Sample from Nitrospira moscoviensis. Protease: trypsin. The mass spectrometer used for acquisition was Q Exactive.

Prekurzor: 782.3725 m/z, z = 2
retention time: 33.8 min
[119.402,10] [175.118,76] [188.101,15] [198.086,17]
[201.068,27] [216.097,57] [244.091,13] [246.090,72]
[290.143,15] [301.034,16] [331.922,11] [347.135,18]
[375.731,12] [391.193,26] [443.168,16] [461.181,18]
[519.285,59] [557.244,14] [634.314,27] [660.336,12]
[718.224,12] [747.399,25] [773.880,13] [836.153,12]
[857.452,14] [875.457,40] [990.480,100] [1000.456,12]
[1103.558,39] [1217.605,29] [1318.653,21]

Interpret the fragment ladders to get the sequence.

For precursor m/z 782.3725 and charge 2+: neutral mass 1562.730 Da.

Stepping through the y ions from the C-terminus, beginning from water plus a proton (19.018):
y1 175.118: +156.100 = R
y2 290.143: +115.025 = D
y3 391.193: +101.050 = T
y4 519.285: +128.092 = K
y5 634.314: +115.029 = D
y6 747.399: +113.085 = L/I
y7 875.457: +128.058 = Q
y8 990.480: +115.023 = D
y9 1103.558: +113.078 = L/I
y10 1217.605: +114.047 = N
y11 1318.653: +101.048 = T
How far from the last y ion to MH+? 245.08 = possibly M + N (order not shown)

b series from the N-terminal end, starting value H+ (1.007):
b2 246.090: +245.083 = possibly M + N (order not shown)
b3 347.135: +101.045 = T
b4 461.181: +114.046 = N

What the steps support is <gap 245.083>TNLDQLDKTDR; they leave the rest open. L stands for leucine or isoleucine, which have the same mass.

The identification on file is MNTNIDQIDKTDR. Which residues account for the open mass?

245.083 = MN (calculated 245.083)
Its calculated mass is 1562.736 Da, and the precursor gives 1562.730.

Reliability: very strong
Annotated peaks: y1 (175.118) | internal NT-CO (188.101) | internal NT-H2O (198.086) | internal NT (216.097) | internal DQ (244.091) | b2 (246.090) | y2 (290.143) | b3 (347.135) | y3 (391.193) | b4-H2O (443.168) | b4 (461.181) | y4 (519.285) | b5-NH3 (557.244) | y5 (634.314) | y6 (747.399) | y7-H2O (857.452) | y7 (875.457) | y8 (990.480) | y9 (1103.558) | y10 (1217.605) | y11 (1318.653)